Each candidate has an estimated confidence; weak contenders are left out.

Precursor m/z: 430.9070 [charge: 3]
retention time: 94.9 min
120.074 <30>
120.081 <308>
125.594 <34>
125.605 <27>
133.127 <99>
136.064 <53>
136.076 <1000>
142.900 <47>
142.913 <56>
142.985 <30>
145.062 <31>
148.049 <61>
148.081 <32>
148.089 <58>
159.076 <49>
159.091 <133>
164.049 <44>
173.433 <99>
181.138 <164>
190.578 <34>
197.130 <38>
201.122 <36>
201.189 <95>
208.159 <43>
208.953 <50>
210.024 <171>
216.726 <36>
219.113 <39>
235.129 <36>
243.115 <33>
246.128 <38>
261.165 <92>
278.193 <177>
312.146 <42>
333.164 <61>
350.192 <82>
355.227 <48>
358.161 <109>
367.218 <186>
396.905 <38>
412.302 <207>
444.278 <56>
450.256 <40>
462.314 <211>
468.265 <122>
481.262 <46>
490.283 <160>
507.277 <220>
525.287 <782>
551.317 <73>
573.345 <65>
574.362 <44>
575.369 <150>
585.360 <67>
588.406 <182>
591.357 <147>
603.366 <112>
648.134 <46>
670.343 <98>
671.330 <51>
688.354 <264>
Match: K[Label:2H(4)]LDELYGTWR[Label:13C(6)] (confidence 99%)
Calculated mass: 1289.7013 Da
Precursor mass error: -1.7 ppm
Intensity explained: 54%
Bond coverage: 6 of 9
Protein: Large ribosomal subunit protein uL4 (RPL4, P36578)
Precursor neutral mass: 1289.699 Da
Order not shown by the fragments: K1-E4
Identified fragments: y1 (181.138) | y2 (367.218) | y3 (468.265) | y4 (525.287) | y5 (688.354) | b4 (490.283) | b5 (603.366) | y2-NH3 (350.192) | y3-H2O (450.256) | y4-H2O (507.277) | y5-H2O (670.343) | y5-NH3 (671.330) | b5-H2O (585.360) | a5 (575.369) | internal-GT (159.076) | internal-LDE (358.161) | Imm-Y (136.076) | Imm-W (159.091)

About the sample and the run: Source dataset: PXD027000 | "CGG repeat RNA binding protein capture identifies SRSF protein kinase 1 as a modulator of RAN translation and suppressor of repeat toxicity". Sample species: Homo sapiens. Conditions of this sample: strain: HEK293T; material: cells; extract: FLAG pull-down of PP7-tagged RNA. enzyme=trypsin. Note that the data were acquired on Orbitrap Fusion with HCD fragmentation.